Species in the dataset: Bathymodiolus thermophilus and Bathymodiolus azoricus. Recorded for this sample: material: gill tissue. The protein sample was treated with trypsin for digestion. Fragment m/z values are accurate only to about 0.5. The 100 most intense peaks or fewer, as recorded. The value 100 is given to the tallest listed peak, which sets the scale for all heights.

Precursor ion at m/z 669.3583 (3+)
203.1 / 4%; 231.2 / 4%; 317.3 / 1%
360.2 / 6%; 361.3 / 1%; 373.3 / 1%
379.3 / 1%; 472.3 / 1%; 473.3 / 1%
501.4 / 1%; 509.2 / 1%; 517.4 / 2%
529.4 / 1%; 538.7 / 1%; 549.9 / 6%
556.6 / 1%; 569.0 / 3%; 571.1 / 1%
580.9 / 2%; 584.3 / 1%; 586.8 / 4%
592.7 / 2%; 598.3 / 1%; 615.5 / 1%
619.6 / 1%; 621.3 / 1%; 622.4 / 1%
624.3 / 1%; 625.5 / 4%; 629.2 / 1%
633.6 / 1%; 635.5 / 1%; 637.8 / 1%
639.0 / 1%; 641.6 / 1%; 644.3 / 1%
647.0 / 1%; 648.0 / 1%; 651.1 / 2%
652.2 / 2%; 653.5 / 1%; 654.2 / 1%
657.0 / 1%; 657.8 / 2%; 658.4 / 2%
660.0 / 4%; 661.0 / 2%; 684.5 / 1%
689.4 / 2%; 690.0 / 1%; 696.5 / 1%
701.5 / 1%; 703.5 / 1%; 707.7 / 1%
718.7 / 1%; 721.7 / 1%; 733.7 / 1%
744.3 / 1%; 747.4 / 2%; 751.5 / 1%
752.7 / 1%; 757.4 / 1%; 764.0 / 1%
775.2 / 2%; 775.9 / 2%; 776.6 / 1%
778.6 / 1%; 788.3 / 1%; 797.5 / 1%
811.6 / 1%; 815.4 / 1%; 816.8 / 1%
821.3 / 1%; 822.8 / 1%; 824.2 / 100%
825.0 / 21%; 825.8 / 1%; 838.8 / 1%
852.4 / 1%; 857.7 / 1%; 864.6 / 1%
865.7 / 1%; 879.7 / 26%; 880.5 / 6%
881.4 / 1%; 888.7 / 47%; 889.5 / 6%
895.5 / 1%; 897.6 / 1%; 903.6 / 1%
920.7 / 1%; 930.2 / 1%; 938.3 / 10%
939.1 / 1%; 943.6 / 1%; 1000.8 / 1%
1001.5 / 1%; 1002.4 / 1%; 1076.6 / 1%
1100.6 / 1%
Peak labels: y10 2+ = 569.0 | y12 2+ = 689.4 | y14 2+ = 775.2 | y15 2+ = 824.2 | y15 3+ = 549.9 | y16 2+ = 888.7 | y16 3+ = 592.7 | y17 2+ = 938.3 | b2 = 231.2 | b3 = 360.2 | y16-H2O 2+ = 879.7 | a2 = 203.1 | b3 M+1 = 361.3
Shortlist:
- MVEPGDQLHLEVEVLAVK: 0.99
Mods: none; Chemical formula: C89H148N22O28S; Precursor error: -1.2 ppm; Share of listed intensity explained: 64%; Precursor neutral mass: 2005.053 Da; Residues the ladder does not order: G5-D6, Q7-L8, H9-K18